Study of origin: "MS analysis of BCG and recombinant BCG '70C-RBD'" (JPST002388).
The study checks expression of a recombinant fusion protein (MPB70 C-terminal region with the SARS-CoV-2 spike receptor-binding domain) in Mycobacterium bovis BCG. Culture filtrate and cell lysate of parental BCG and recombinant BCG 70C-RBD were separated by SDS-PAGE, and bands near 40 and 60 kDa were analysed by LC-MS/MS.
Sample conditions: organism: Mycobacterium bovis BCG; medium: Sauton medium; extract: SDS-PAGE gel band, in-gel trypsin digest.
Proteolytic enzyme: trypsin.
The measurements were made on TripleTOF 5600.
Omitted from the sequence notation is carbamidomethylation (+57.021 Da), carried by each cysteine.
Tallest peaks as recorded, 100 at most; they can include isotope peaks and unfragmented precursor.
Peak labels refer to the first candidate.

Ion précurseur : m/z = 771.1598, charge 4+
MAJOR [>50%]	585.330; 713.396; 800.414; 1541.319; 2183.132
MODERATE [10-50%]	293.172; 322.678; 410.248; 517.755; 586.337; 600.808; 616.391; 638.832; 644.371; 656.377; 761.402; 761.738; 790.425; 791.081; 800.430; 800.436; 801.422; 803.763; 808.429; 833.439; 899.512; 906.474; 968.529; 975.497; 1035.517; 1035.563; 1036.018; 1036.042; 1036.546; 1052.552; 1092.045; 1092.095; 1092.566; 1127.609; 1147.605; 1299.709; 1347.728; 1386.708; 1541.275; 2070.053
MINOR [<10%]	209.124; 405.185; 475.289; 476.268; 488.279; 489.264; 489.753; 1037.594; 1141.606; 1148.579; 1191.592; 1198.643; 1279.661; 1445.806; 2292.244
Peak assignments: 488.279: y4; 585.330: y5; 293.172: y5++; 656.377: y6; 713.396: y7; 800.430: y8; 899.512: y9; 1127.609: y11; 1198.643: y12; 1299.709: y13; 1386.708: y14; 410.248: b4; 644.371: b6; 906.474: b8; 517.755: b10++; 1147.605: b11; 2070.053: b21; 1035.517: b21++; 2183.132: b22; 1141.606: b23++; 761.402: b23+++; 790.425: b24+++; 1279.661: y26-NH3++; 600.808: b12-H2O++; 1541.319: p++; 586.337: y5 13C; 761.738: b23+++ 13C; 1036.018: b21++ 13C
Suggested sequence: RVPGPHFDAGIAGAVLHSTADLVSGAPELAR
Estimated probability: 99%
Mods: none
Molecular formula: C136H217N41O41
Intensity explained: 57%